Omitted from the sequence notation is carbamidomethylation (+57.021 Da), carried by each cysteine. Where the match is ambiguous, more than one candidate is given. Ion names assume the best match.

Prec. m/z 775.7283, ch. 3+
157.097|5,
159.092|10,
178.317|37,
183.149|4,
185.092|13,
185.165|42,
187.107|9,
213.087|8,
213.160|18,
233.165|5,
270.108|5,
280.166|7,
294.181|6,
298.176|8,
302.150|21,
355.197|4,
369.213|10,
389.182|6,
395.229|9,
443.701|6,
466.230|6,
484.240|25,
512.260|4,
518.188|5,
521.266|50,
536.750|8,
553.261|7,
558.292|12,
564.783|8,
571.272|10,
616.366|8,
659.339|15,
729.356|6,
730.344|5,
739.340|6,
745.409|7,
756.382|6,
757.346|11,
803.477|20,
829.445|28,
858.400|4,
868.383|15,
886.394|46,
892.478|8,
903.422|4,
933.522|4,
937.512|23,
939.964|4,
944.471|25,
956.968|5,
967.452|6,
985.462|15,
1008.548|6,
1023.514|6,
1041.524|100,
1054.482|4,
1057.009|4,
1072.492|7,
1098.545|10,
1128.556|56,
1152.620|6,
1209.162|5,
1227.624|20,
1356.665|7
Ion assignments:
* 294.181 = y2
* 395.229 = y3
* 558.292 = y4
* 659.339 = y5
* 829.445 = y7
* 944.471 = y8
* 1041.524 = y9
* 521.266 = y9++
* 1128.556 = y10
* 564.783 = y10++
* 1227.624 = y11
* 1356.665 = y12
* 1057.009 = y19++
* 213.160 = b2
* 1098.545 = b10
* 1023.514 = y9-H2O
* 512.260 = y9-H2O++
* 185.165 = a2
* 157.097 = int PS-CO
* 185.092 = int PS
* 187.107 = int VS
* 213.087 = int PD
* 270.108 = int PDG
* 280.166 = int PSL-H2O
* 298.176 = int PSL
* 369.213 = int PSLA
* 484.240 = int PSLAD
* 518.188 = int DSWE
* 571.272 = int PSLADS
* 159.092 = immonium W
Possible peptides: {"LVPSLADSWEVSPDGLTYTFK": "99%"}
Mods: none | Formula: C108H161N23O34 | Theoretical neutral mass: 2324.1576 Da | Matched intensity: 61% | Bonds covered: 11 of 20 | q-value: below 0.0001 | Residues the ladder does not order: L1-V2, P3-W9, G15-L16, F20-K21

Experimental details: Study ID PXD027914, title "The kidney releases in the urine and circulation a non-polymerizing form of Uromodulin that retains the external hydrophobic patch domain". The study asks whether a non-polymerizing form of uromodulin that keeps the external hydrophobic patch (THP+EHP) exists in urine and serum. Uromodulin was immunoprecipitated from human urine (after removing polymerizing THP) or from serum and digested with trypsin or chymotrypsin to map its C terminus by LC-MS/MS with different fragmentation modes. Conditions of this sample: organism: Homo sapiens; method: Orbitrap Fusion Lumos, trypsin digest, EThcD. Enzyme: trypsin. Fragmentation by HCD.